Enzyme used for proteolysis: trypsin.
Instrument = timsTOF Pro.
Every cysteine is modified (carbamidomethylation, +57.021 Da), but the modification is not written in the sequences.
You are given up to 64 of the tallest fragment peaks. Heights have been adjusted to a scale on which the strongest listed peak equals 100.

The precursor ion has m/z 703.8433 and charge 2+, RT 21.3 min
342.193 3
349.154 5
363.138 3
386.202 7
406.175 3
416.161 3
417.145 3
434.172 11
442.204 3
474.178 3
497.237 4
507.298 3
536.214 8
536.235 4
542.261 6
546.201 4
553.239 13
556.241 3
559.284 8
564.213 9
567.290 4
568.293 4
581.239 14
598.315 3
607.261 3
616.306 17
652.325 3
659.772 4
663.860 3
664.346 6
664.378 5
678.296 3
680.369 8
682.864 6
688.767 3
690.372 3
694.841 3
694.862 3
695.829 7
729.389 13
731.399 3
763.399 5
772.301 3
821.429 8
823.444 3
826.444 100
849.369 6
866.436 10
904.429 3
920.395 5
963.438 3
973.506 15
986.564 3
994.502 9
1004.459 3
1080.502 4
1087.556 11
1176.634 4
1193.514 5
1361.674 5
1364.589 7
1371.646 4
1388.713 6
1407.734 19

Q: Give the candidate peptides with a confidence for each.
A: STMNFPIGGPTER - 99%

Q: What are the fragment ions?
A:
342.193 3 ?
349.154 5 ?
363.138 3 ?
386.202 7 ?
406.175 3 a4
416.161 3 b4-H2O
417.145 3 b4-NH3
434.172 11 b4
442.204 3 ?
474.178 3 ?
497.237 4 ?
507.298 3 ?
536.214 8 ?
536.235 4 ?
542.261 6 y5-NH3
546.201 4 ?
553.239 13 ?
556.241 3 ?
559.284 8 y5
564.213 9 b5-NH3
567.290 4 ?
568.293 4 ?
581.239 14 b5
598.315 3 ?
607.261 3 ?
616.306 17 y6
652.325 3 ?
659.772 4 ?
663.860 3 ?
664.346 6 ?
664.378 5 ?
678.296 3 b6
680.369 8 ?
682.864 6 ?
688.767 3 ?
690.372 3 ?
694.841 3 precursor-H2O²⁺
694.862 3 ?
695.829 7 ?
729.389 13 y7
731.399 3 ?
763.399 5 ?
772.301 3 ?
821.429 8 ?
823.444 3 ?
826.444 100 y8
849.369 6 ?
866.436 10 ?
904.429 3 ?
920.395 5 ?
963.438 3 ?
973.506 15 y9
986.564 3 ?
994.502 9 ?
1004.459 3 ?
1080.502 4 ?
1087.556 11 y10
1176.634 4 ?
1193.514 5 ?
1361.674 5 ?
1364.589 7 ?
1371.646 4 ?
1388.713 6 ?
1407.734 19 ?

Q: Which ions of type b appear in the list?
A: b4, b5 and b6.

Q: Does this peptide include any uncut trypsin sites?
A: Count: 0.

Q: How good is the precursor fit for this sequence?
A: Theoretical m/z = 703.8403, thus error = +4.3 ppm.